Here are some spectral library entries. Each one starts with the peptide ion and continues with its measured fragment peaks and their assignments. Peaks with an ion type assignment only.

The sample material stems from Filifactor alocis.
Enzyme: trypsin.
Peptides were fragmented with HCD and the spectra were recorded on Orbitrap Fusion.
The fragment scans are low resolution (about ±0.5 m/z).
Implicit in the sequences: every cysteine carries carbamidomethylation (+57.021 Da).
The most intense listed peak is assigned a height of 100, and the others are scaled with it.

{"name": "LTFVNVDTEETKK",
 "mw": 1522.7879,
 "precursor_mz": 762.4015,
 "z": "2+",
 "Mz": [1063.39, 344.14, 850.31, 655.33, 1064.39, 1309.52, 949.36, 1162.47, 705.95, 187.06, 1163.47, 735.35, 362.10, 215.06, 851.36, 1310.52, 950.37, 532.15, 753.55, 433.15, 581.94, 197.13, 505.33, 461.17, 1046.37, 275.23, 558.09, 1047.49, 376.31, 674.27, 575.21, 147.10, 1045.39, 789.28, 1292.51],
 "intensity": [100, 51, 50, 43, 41, 37, 36, 35, 35, 29, 24, 22, 22, 21, 17, 16, 16, 14, 14, 13, 12, 12, 11, 11, 10, 10, 10, 8, 8, 8, 8, 8, 7, 6, 5],
 "ann": ["y9", "b3-H2O", "y7", "y11(2+)", "y9 iso1", "y11", "y8", "y10", "y12(2+)", "a2", "y10 iso1", "y6", "b3", "b2", "y7 iso1", "y11 iso1", "y8 iso1", "y9(2+)", "parent-H2O(2+)", "a4", "y10(2+)", "b2-H2O", "y4", "b4", "y9-NH3", "y2", "b5-NH3", "y9-NH3 iso1", "y3", "b6", "b5", "y1", "y9-H2O", "b7", "y11-NH3"]}
Confidence in the match: 99%